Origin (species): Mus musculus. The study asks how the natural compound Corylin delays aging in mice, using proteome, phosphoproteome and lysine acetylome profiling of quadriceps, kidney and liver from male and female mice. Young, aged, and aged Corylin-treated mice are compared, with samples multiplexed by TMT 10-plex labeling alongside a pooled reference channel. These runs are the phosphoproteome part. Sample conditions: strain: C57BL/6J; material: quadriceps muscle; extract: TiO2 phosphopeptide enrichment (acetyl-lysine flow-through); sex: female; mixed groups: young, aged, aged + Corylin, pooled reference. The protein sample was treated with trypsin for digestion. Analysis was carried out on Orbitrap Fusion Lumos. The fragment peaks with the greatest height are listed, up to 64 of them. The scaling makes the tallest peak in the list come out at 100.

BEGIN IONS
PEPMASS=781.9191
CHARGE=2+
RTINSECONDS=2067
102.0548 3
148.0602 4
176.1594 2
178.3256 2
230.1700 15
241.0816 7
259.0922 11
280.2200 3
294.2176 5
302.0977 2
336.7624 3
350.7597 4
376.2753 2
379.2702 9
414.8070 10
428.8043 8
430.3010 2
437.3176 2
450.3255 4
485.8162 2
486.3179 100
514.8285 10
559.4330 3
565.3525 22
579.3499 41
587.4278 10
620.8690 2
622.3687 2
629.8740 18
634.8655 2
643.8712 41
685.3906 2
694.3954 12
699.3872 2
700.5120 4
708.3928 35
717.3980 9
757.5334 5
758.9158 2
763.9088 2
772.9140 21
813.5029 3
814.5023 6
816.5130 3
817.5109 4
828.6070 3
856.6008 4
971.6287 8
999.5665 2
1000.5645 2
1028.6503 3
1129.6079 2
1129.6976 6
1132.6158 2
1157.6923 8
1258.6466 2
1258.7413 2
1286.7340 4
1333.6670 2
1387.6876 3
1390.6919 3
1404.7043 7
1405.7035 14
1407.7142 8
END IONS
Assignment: [+229.1629]-K[+229.1629]LGVDGEEEE
Confidence in the match: 99%
Elemental formula: C61[13C]8H113N13[15N]2O25
Calculated mass: 1561.8241 Da
Intensity explained: 64%
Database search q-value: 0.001
Source protein: Ryanodine receptor 1 (Ryr1, E9PZQ0)
Position in protein: 4474-4483
Measured neutral mass: 1561.824 Da
Fragment matches: y1 +E at 148.06 | b1 +[+229.1629]-K[+229.1629] at 587.43 | b2 +L at 700.51 | b3 +G at 757.53 | b4 +V at 856.60 | b5 +D at 971.63 | b5++ at 486.32 | b6 +G at 1028.65 | b6++ at 514.83 | b7 +E at 1157.69 | b7++ at 579.35 | b8 +E at 1286.73 | b8++ at 643.87 | b9++ +E at 708.39 | y2-H2O at 259.09 | b8-H2O++ at 634.87 | b9-H2O++ at 699.39 | a1 at 559.43 | a4 at 828.61 | a7 at 1129.70 | a8 at 1258.74 | parent-H2O++ at 772.91 | int. DGE at 302.10 | immonium E at 102.05 | tag ion at 230.17